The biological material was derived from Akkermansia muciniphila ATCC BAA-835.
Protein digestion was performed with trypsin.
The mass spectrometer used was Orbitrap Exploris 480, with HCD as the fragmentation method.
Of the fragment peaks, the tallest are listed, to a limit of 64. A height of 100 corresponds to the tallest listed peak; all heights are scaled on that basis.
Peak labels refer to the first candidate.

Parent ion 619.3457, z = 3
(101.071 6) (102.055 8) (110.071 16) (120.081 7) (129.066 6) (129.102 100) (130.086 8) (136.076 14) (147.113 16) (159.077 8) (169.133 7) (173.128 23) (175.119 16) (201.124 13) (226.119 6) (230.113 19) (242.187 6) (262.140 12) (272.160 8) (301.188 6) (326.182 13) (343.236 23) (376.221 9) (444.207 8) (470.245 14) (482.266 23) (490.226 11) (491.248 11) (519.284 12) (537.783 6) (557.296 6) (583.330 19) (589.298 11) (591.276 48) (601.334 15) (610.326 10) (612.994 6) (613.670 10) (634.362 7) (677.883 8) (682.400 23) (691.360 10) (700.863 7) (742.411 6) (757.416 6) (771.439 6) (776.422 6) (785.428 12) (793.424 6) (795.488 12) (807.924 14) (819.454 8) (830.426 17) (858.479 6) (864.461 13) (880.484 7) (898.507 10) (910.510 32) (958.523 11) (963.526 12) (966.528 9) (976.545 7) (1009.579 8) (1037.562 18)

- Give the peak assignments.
  y1 = 147.113, y3 = 343.236, y8 = 830.426, y9 = 958.523, y12²⁺ = 634.362, y13²⁺ = 677.883, y14²⁺ = 742.411, y15²⁺ = 807.924, y16²⁺ = 864.461, b2 = 242.187, b5 = 589.298, b7 = 785.428, b8 = 898.507, b13²⁺ = 700.863, y1-H2O = 129.102, y1-NH3 = 130.086, b8-H2O = 880.484, b9-NH3 = 1009.579, prec-NH3³⁺ = 613.670, imm E = 102.055

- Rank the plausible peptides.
  #1 KLMESPVLKDGDSIPVK | firm

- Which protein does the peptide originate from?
  Glycosyl hydrolase family 98 putative carbohydrate binding module (Amuc_1438, B2UKY7), residues 589 to 605.

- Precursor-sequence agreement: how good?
  theoretical_mz=619.3448; error=+1.5 ppm.

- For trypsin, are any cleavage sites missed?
  Number missed: 2, directly after K1 and K9.

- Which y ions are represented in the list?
  y1, y3, y8, y9, y12, y13, y14, y15 and y16.